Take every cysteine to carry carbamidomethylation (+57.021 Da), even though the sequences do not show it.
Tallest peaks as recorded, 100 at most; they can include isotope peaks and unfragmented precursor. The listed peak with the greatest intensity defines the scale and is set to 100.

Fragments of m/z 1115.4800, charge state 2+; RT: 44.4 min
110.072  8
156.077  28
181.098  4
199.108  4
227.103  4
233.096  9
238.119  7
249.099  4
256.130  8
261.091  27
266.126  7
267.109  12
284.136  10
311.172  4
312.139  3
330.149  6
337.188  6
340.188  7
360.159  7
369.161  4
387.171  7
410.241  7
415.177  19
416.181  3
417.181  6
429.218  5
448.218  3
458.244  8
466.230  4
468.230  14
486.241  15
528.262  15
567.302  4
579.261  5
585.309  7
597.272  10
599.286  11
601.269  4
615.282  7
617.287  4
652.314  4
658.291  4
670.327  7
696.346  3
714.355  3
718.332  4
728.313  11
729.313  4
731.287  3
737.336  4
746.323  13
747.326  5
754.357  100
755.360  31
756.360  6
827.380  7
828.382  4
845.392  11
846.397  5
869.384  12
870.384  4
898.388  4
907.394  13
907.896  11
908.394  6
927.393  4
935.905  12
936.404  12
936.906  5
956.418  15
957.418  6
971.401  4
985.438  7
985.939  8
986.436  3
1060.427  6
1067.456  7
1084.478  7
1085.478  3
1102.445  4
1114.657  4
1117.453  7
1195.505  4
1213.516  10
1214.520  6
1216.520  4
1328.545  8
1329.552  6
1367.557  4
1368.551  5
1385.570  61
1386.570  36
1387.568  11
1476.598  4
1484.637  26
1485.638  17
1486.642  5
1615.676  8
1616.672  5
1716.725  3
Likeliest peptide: MEVGPTMVGDEQSDPELMQH, probability 0.99
Formula: C91H144N24O35S3 | Monoisotopic mass: 2228.9388 Da | Explained intensity: 87% | Species: Homo sapiens | Neutral mass: 2228.945 Da | Residues whose order the peaks leave open: M1-E2, P15-E16
Fragment matches: immonium H = 110.072, y1+ = 156.077, int PT-H2O = 181.098, int PT = 199.108, int PE = 227.103, a2+ = 233.096, int GPT-H2O = 238.119, int GPT = 256.130, b2+ = 261.091, y2-H2O+ = 266.126, y2-NH3+ = 267.109, y2+ = 284.136, int PTM-H2O = 312.139, int PTM = 330.149, int PEL = 340.188, b3+ = 360.159, int GPTM = 387.171, y3+ = 415.177, y3+ iso1 = 416.181, b4+ = 417.181, int PTMV = 429.218, int PTMVG = 486.241, y4+ = 528.262, b6-H2O+ = 597.272, int PELMQ = 599.286, int PTMVGD = 601.269, b6+ = 615.282, a7+ = 718.332, b7-H2O+ = 728.313, b7-H2O+ iso1 = 729.313, y6-NH3+ = 737.336, b7+ = 746.323, b7+ iso1 = 747.326, y6+ = 754.357, y6+ iso1 = 755.360, y6+ iso2 = 756.360, b8-H2O+ = 827.380, b8-H2O+ iso1 = 828.382, b8+ = 845.392, b8+ iso1 = 846.397, y7+ = 869.384, y7+ iso1 = 870.384, y16-H2O++ = 898.388, y16++ = 907.394, y16++ iso1 = 907.896, y16++ iso2 = 908.394, y17-NH3++ = 927.393, y17++ = 935.905, y17++ iso1 = 936.404, y17++ iso2 = 936.906, y8+ = 956.418, y8+ iso1 = 957.418, y18++ = 985.438, y18++ iso1 = 985.939, y18++ iso2 = 986.436, y9-NH3+ = 1067.456, y9+ = 1084.478, y9+ iso1 = 1085.478, y10-H2O+ = 1195.505, y10+ = 1213.516, y10+ iso1 = 1214.520, y11+ = 1328.545, y11+ iso1 = 1329.552, y12-H2O+ = 1367.557, y12-NH3+ = 1368.551, y12+ = 1385.570, y12+ iso1 = 1386.570, y12+ iso2 = 1387.568, b14+ = 1476.598, y13+ = 1484.637, y13+ iso1 = 1485.638, y13+ iso2 = 1486.642, y14+ = 1615.676, y14+ iso1 = 1616.672, y15+ = 1716.725

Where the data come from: The sample originates from Homo sapiens. Fragmentation method: HCD.